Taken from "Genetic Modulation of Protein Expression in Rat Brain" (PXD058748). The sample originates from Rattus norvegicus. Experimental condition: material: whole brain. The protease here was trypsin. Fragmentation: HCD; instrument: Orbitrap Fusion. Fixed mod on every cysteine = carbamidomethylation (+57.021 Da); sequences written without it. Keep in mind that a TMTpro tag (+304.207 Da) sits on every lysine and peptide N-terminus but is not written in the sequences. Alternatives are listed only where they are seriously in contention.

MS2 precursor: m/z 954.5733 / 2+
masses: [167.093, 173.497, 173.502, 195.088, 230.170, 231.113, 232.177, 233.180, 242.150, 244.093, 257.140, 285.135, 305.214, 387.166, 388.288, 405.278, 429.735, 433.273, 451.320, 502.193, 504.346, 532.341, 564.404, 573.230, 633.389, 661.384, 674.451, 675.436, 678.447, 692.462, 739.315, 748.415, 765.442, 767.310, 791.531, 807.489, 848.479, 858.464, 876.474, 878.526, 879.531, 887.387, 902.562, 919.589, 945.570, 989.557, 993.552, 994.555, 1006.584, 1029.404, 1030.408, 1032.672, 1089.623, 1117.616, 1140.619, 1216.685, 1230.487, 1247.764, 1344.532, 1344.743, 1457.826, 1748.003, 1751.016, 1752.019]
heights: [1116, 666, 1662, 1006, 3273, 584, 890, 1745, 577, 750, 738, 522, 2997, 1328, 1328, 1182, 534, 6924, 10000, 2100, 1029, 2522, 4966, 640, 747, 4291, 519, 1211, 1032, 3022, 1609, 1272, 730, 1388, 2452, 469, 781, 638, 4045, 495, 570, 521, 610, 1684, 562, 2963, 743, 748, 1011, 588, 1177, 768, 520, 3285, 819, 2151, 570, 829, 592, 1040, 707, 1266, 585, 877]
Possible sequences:
- QVESQLQVQLK (prob. 0.99)
Calculated mass: 1907.1337 Da
Mass error: -0.9 ppm
Bonds covered: 10 of 10
What each peak is:
242.150,internal QL
305.214,intact tag
405.278,a1+
433.273,b1+
451.320,y1+
504.346,a2+
532.341,b2+
564.404,y2+
633.389,a3+
661.384,b3+
674.451,y3-H2O+
675.436,y3-NH3+
692.462,y3+
748.415,b4+
791.531,y4+
848.479,a5+
858.464,b5-H2O+
876.474,b5+
902.562,y5-NH3+
919.589,y5+
945.570,p-H2O++
989.557,b6+
1032.672,y6+
1089.623,a7+
1117.616,b7+
1216.685,b8+
1247.764,y8+
1344.743,b9+
1457.826,b10+